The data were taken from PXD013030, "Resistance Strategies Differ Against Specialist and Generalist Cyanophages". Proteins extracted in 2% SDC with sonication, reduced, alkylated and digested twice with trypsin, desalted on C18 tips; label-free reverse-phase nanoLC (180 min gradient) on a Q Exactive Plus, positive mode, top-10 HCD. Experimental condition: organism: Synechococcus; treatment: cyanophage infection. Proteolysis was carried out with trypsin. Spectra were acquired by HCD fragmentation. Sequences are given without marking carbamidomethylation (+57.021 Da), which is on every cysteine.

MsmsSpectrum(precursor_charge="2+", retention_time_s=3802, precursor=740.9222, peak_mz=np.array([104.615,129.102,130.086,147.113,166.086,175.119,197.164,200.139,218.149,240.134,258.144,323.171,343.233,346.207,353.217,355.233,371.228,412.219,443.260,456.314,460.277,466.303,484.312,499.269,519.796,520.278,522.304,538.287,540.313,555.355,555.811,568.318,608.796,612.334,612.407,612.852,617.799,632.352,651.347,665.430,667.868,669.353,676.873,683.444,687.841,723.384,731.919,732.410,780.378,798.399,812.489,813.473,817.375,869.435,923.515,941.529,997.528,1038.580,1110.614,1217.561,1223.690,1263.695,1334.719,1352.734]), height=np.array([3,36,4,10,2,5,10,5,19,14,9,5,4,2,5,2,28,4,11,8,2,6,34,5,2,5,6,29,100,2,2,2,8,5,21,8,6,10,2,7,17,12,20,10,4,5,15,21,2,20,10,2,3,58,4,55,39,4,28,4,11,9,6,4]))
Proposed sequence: KEILKAEEPPQAK
Probability: 99%
Alternative assignments: none found
PTMs: none
Mass error: +0.1 ppm
Intensity explained: 86%
Bond coverage: 12 of 12
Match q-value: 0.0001
Marked peaks:
129.102,y(1)-H2O
130.086,y(1)-NH3
147.113,y(1)
200.139,y(2)-H2O
218.149,y(2)
240.134,b(2)-H2O
258.144,b(2)
323.171,int(PPQ)
343.233,a(3)
346.207,y(3)
353.217,b(3)-H2O
371.228,b(3)
443.260,y(4)
456.314,a(4)
466.303,b(4)-H2O
484.312,b(4)
499.269,y(9)^2
519.796,b(9)^2
540.313,y(5)
555.811,y(10)^2
568.318,b(10)^2
612.407,b(5)
632.352,b(11)^2
651.347,y(6)-H2O
665.430,b(6)-H2O
667.868,b(12)^2
669.353,y(6)
676.873,y(12)^2
683.444,b(6)
731.919,precursor-H2O^2
732.410,precursor-NH3^2
798.399,y(7)
812.489,b(7)
869.435,y(8)
923.515,b(8)-H2O
941.529,b(8)
997.528,y(9)
1038.580,b(9)
1110.614,y(10)
1223.690,y(11)
1263.695,b(11)
1334.719,b(12)
1352.734,y(12)